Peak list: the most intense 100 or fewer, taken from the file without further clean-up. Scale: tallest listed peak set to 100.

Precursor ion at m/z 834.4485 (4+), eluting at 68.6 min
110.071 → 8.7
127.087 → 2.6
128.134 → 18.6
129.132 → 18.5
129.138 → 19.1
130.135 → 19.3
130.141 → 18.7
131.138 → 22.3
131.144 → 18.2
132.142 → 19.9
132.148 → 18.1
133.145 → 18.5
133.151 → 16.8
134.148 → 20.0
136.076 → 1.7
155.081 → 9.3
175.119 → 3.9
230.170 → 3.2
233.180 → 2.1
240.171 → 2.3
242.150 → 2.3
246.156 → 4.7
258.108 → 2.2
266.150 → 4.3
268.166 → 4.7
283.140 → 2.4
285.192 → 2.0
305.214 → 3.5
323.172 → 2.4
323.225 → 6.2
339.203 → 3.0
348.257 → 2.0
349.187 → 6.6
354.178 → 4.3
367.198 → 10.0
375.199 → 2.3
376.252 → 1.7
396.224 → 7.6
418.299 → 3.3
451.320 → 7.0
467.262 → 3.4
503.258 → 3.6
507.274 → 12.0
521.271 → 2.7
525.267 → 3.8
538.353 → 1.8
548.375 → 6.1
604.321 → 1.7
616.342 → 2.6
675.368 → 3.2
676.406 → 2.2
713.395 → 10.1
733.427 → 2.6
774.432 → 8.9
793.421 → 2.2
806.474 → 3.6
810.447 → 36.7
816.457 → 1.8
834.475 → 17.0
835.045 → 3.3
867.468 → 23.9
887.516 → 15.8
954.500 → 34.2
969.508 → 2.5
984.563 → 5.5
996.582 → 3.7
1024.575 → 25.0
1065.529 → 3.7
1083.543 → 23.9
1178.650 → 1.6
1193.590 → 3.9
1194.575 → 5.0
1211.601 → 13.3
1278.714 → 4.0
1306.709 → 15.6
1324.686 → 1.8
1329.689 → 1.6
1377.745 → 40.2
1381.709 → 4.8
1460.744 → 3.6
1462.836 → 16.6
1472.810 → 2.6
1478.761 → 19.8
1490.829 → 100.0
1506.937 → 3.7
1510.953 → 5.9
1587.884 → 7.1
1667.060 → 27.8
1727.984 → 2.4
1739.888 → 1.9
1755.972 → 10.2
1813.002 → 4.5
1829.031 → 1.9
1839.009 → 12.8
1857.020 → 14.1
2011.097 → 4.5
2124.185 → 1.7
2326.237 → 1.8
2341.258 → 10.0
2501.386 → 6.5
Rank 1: (tmtpro)-SDPAVLHPGQALPPATPGLQESGPPLQEAR
Confidence in the match: 99%
Chemical formula: C141[13C]7H237N39[15N]2O46 | Error: +0.2 ppm | Matched intensity: 84% | Backbone bonds with an ion: 26 of 29 | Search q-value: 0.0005
Matched peaks:
- 175.119: y1+ +R
- 246.156: y2+ +A
- 375.199: y3+ +E
- 503.258: y4+ +Q
- 616.342: y5+ +L
- 713.395: y6+ +P
- 810.447: y7+ +P
- 867.468: y8+ +G
- 954.500: y9+ +S
- 1083.543: y10+ +E
- 1211.601: y11+ +Q
- 1324.686: y12+ +L
- 1381.709: y13+ +G
- 1478.761: y14+ +P
- 507.274: b2+ +(tmtpro)-SD
- 604.321: b3+ +P
- 675.368: b4+ +A
- 774.432: b5+ +V
- 887.516: b6+ +L
- 1024.575: b7+ +H
- 1178.650: b9+ +PG
- 1306.709: b10+ +Q
- 1377.745: b11+ +A
- 1490.829: b12+ +L
- 1587.884: b13+ +P
- 1755.972: b15+ +PA
- 1857.020: b16+ +T
- 2011.097: b18+ +PG
- 2124.185: b19+ +L
- 793.421: y7-NH3+
- 1065.529: y10-H2O+
- 1193.590: y11-H2O+
- 1194.575: y11-NH3+
- 1460.744: y14-H2O+
- 1472.810: b12-H2O+
- 1839.009: b16-H2O+
- 996.582: a7+
- 1278.714: a10+
- 1462.836: a12+
- 1727.984: a15+
- 1829.031: a16+
- 127.087: internal-PG-CO
- 155.081: internal-PG
- 242.150: internal-LQ
- 258.108: internal-QE
- 266.150: internal-PPA
- 268.166: internal-PAV
- 283.140: internal-PGQ
- 339.203: internal-PLQ
- 354.178: internal-PGQA
- 367.198: internal-PPAT
- 396.224: internal-PGLQ
- 467.262: internal-PGQAL
- 521.271: internal-PPATPG
- 525.267: internal-PGLQE
- 110.071: immonium H
- 305.214: intact tag
- 128.134: reporter ion
- 129.132: reporter ion
- 129.138: reporter ion
- 130.135: reporter ion
- 130.141: reporter ion
- 131.138: reporter ion
- 131.144: reporter ion
- 132.142: reporter ion
- 132.148: reporter ion
- 133.145: reporter ion
- 133.151: reporter ion
- 134.148: reporter ion

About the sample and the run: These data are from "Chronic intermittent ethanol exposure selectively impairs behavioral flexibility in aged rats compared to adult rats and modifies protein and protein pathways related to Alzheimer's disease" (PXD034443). Material from Rattus norvegicus was analysed. Sample details: material: hippocampus; time: aged (70 weeks old at start); tmt mix: ethanol gavage and water gavage rats; fraction: 19. Digestion enzyme: trypsin. Instrument for these spectra: Q Exactive HF.